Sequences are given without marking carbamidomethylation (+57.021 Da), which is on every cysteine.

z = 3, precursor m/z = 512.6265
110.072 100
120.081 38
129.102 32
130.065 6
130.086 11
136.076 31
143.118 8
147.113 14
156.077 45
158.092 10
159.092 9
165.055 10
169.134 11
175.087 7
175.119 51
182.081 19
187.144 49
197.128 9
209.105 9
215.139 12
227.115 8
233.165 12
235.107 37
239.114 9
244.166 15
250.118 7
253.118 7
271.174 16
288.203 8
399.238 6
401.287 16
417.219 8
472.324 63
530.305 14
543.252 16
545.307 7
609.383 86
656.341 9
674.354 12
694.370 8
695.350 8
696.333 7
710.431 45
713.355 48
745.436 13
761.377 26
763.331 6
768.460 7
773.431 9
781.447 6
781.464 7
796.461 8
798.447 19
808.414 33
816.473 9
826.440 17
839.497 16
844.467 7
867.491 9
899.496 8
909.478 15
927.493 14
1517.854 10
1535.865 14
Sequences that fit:
* QREELGITHALIR: near certain
PTMs: none; Calculated monoisotopic mass: 1534.8580 Da; Bond coverage: 9 of 12; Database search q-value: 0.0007; Protein: cystathionine gamma-lyase (LOC118272150, A0A2H1VG61); Location: 358-370; Organism: Spodoptera frugiperda; Residues the ladder does not order: Q1-E4
Fragment annotation:
110.072 100 imm H
120.081 38 ?
129.102 32 ?
130.065 6 ?
130.086 11 ?
136.076 31 ?
143.118 8 ?
147.113 14 ?
156.077 45 ?
158.092 10 y1-NH3
159.092 9 ?
165.055 10 ?
169.134 11 ?
175.087 7 ?
175.119 51 y1
182.081 19 ?
187.144 49 internal IT-CO
197.128 9 internal IT-H2O
209.105 9 internal HA
215.139 12 internal IT
227.115 8 ?
233.165 12 ?
235.107 37 ?
239.114 9 internal TH
244.166 15 ?
250.118 7 ?
253.118 7 ?
271.174 16 y2-NH3
288.203 8 y2
399.238 6 ?
401.287 16 y3
417.219 8 ?
472.324 63 y4
530.305 14 ?
543.252 16 b4
545.307 7 ?
609.383 86 y5
656.341 9 b5
674.354 12 ?
694.370 8 ?
695.350 8 b6-H2O
696.333 7 b6-NH3
710.431 45 y6
713.355 48 b6
745.436 13 ?
761.377 26 ?
763.331 6 ?
768.460 7 ?
773.431 9 ?
781.447 6 ?
781.464 7 ?
796.461 8 ?
798.447 19 a7
808.414 33 ?
816.473 9 ?
826.440 17 b7
839.497 16 ?
844.467 7 ?
867.491 9 ?
899.496 8 a8
909.478 15 b8-H2O
927.493 14 b8
1517.854 10 ?
1535.865 14 precursor

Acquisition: Species listed for the study: Spodoptera frugiperda and Trichoplusia ni. The sample: strain: Sf21; material: cells; extract: tryptic peptides, high pH reversed-phase prefractionated; method: MaxQuant Andromeda peak list, HCD FTMS. Proteolysis was carried out with trypsin. Where isotope peaks gave a fragment's charge, it was converted to its singly charged m/z.